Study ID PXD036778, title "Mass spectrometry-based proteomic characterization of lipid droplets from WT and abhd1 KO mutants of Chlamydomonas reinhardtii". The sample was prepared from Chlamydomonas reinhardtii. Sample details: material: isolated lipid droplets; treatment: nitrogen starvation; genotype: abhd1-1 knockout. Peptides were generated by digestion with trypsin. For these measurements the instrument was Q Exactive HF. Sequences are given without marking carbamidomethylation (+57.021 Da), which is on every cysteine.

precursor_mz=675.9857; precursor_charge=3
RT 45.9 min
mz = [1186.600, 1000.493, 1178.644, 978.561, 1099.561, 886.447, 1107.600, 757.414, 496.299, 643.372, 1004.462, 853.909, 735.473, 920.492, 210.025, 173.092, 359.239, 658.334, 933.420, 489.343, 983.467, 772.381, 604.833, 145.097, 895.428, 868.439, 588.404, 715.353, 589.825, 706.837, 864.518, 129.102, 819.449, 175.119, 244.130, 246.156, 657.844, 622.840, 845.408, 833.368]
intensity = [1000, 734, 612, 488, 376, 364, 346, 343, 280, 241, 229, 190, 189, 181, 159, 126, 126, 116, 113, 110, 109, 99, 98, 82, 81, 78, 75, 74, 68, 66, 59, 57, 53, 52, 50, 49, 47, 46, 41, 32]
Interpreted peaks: 175.12 -> y1, 246.16 -> y2, 359.24 -> y3, 496.30 -> y4, 643.37 -> y5, 757.41 -> y6, 886.45 -> y7, 1000.49 -> y8, 1099.56 -> y9, 1186.60 -> y10, 657.84 -> y11²⁺, 715.35 -> y12²⁺, 772.38 -> y13²⁺, 853.91 -> y14²⁺, 173.09 -> b2, 868.44 -> y7-H2O, 983.47 -> y8-NH3, 706.84 -> y12-NH3²⁺, 845.41 -> y14-NH3²⁺, 145.10 -> a2
Proposed peptides:
#1 ATM[+15.9949]YNDKSVNENFHIAR (very strong)
Modifications: oxidation on M3
Monoisotopic mass: 2024.9374 Da
Mass error: -1.1 ppm
Backbone bonds with an ion: 15 of 16
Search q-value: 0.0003
Protein: Phosphodiesterase (CHLRE_13g603000v5, A0A2K3D180)
Position in protein: 233-249
Organism: Chlamydomonas reinhardtii
Apparently also in the isolation window: TAAENEFVTLKK [z=2] - 244.13 -> b3, 588.40 -> y5, 735.47 -> y6, 864.52 -> y7, 978.56 -> y8, 1107.60 -> y9, 1178.64 -> y10